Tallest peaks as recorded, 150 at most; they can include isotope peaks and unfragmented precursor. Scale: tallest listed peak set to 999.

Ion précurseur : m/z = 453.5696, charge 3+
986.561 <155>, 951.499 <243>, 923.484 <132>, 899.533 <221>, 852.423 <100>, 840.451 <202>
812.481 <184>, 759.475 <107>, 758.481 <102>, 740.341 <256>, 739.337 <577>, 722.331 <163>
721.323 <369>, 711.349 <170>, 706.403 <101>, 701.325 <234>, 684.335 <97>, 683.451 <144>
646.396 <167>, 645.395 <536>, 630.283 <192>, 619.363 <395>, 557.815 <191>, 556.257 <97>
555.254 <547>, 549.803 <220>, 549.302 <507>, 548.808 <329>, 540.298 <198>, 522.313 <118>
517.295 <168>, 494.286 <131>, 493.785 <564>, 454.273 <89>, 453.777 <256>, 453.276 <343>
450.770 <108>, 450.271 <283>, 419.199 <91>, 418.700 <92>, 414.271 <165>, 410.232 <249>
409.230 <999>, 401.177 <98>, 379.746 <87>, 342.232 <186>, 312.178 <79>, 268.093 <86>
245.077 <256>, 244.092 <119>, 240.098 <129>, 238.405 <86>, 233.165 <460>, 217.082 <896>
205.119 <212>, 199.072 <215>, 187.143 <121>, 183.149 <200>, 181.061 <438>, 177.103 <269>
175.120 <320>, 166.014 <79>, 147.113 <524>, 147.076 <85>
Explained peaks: 147.113 y1 +K, 414.271 y4 +PAV, 683.451 y6 +LR, 342.232 y6^2, 899.533 y8 +SE, 450.271 y8^2, 986.561 y9 +S, 493.785 y9^2, 557.815 y10^2 +Q, 245.077 b2 +DE, 548.808 y10-18^2, 549.302 y10-17^2, 217.082 a2, 450.770 y8^2 isotope, 494.286 y9^2 isotope, 549.803 y10-17^2 isotope
Proposed sequence: DEQSSELRPAVK [very strong, 99%]
Modified residues: none; Molecular formula: C56H95N17O22; Precursor error: +2.4 ppm; Matched intensity: 31%; Bond coverage: 6 of 11; Measured neutral mass: 1357.687 Da; Residues the ladder does not order: D1-E2, S5-E6, L7-R8, P9-V11

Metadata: Organism of origin: Mus musculus. Proteins were subjected to digestion with trypsin. Note that the data were acquired on Orbitrap Exploris 480 with HCD fragmentation.